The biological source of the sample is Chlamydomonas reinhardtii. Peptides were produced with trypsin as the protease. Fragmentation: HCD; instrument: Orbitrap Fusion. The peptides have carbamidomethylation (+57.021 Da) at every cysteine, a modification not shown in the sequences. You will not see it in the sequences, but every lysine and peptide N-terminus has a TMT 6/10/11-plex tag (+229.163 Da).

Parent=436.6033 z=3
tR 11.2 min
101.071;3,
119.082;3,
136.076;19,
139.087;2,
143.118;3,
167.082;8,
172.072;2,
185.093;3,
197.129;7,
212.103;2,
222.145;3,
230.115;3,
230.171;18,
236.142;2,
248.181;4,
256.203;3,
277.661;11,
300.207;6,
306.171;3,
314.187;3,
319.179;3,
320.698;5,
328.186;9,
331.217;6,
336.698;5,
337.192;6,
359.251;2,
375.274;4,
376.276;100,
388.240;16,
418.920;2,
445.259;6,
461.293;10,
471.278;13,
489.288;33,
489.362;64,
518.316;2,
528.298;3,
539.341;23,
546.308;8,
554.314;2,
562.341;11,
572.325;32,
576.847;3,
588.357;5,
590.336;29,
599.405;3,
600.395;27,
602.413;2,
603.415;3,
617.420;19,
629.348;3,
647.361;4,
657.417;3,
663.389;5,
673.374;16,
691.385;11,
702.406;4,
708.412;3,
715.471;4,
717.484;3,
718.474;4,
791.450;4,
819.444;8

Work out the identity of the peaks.
Q immonium 101.071 | int TQ-H2O 212.103 | int TQ 230.115 | intact tag 230.171 | b1 331.217 | y1-NH3 359.251 | y1 376.276 | b2 388.240 | a3 461.293 | b3-H2O 471.278 | b3 489.288 | y2 489.362 | a4 562.341 | b4-H2O 572.325 | b4 590.336 | y3-NH3 600.395 | y3 617.420 | a5 663.389 | b5-H2O 673.374 | b5 691.385 | y4 718.474 | a6 791.450 | b6 819.444

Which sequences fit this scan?
1. TGTTTQLK [99%]